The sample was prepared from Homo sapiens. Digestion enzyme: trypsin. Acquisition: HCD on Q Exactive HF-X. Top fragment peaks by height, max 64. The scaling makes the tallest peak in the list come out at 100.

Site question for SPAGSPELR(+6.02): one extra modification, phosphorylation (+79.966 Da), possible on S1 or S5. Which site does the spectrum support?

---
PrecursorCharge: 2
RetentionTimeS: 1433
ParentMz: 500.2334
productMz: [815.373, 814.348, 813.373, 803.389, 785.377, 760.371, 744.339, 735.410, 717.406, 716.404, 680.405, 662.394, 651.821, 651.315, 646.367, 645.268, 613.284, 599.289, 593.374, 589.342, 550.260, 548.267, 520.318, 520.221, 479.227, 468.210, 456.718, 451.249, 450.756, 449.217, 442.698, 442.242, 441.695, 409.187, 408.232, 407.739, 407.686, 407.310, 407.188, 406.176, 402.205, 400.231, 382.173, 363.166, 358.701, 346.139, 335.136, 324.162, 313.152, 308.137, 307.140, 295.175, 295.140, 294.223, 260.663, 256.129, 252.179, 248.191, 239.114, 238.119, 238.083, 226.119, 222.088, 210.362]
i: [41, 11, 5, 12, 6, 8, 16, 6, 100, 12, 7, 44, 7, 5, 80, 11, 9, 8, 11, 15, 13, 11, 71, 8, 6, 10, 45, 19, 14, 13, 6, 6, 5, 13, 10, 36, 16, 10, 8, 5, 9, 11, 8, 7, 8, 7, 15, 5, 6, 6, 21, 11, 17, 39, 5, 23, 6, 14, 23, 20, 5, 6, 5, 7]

The answer is S5, corresponding to SPAGS(+79.97)PELR(+6.02). Take b3 at 256.129, y8²⁺ at 456.718 and y7 at 815.373: this evidence fits S5 and not S1.

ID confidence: 0.99
What each peak is: y2 (294.223) | y4 (520.318) | y4²⁺ (260.663) | y6 (744.339) | y7 (815.373) | y8²⁺ (456.718) | b3 (256.129) | b4 (313.152) | y5-H3PO4 (589.342) | y5-H3PO4²⁺ (295.175) | y6-H3PO4 (646.367) | y7-H3PO4 (717.406) | b3-H2O (238.119) | b4-H2O (295.140) | b5-H3PO4 (382.173) | b6-H3PO4 (479.227) | p-H3PO4²⁺ (451.249) | int. PAG (226.119)